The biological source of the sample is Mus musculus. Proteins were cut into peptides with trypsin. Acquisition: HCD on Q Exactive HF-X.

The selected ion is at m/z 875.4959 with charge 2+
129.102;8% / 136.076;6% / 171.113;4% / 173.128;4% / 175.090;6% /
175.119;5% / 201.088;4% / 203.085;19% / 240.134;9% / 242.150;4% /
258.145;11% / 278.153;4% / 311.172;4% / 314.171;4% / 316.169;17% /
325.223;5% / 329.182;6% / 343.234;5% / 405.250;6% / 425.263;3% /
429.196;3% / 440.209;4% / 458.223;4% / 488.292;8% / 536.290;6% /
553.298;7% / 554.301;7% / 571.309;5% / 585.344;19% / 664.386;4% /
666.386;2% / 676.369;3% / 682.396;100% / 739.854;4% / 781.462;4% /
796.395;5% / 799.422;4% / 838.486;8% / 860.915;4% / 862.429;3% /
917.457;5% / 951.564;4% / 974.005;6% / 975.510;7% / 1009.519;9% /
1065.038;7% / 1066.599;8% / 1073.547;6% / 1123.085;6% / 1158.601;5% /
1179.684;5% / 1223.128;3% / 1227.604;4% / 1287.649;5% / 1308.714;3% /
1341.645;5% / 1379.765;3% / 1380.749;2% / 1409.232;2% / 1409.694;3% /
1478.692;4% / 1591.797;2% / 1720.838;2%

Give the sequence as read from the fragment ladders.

With m/z 875.4959 and charge 2+, the precursor has a neutral mass of 1748.977 Da.

y ions, from the C-terminus, starting at water plus a proton (19.018):
y2 278.153: +259.135 = a gap consistent with K + M
y4 488.292: +210.139 = a gap consistent with L/I + P
y5 585.344: +97.052 = P
y6 682.396: +97.052 = P
y7 781.462: +99.066 = V
y8 838.486: +57.024 = G
y9 951.564: +113.078 = L/I
y10 1066.599: +115.035 = D
y11 1179.684: +113.085 = L/I
y12 1308.714: +129.030 = E
y13 1379.765: +71.051 = A
How far from the last y ion to MH+? 370.22 = an open gap

b series, read from the N-terminus, starting from a proton (1.007):
b2 171.113: +170.106 = a gap consistent with A + V, or G + L/I
b3 258.145: +87.032 = S
b? 571.309: +313.164 = an open gap
b? 799.422: +228.113 = a gap consistent with D + L/I, or E + V, or M + P

Joining the ladders at b 258.145 and y 1379.765: 113.08 = L/I

Together the steps give <gap 170.106>SLAELDLGVPP<gap 210.139><gap 259.135>, with each open stretch written as its mass. Read L as L or I.

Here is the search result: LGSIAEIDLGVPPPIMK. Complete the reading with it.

The gap of 170.106 is LG, calculated 170.106.
The gap of 210.139 is PI, calculated 210.137.
The gap of 259.135 is MK, calculated 259.135.
Calculated mass 1748.975 Da; observed 1748.977 Da.

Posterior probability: 99%
What each peak is:
278.153,y2+
488.292,y4+
585.344,y5+
682.396,y6+
781.462,y7+
838.486,y8+
951.564,y9+
1066.599,y10+
1179.684,y11+
1308.714,y12+
1379.765,y13+
171.113,b2+
258.145,b3+
571.309,b6+
799.422,b8+
129.102,y1-H2O+
240.134,b3-H2O+
553.298,b6-H2O+
666.386,b7-H2O+
201.088,int(AE)
314.171,int(IAE)
329.182,int(GSIA)
405.250,int(PPPI)
429.196,int(AEID)
536.290,int(PPPIM)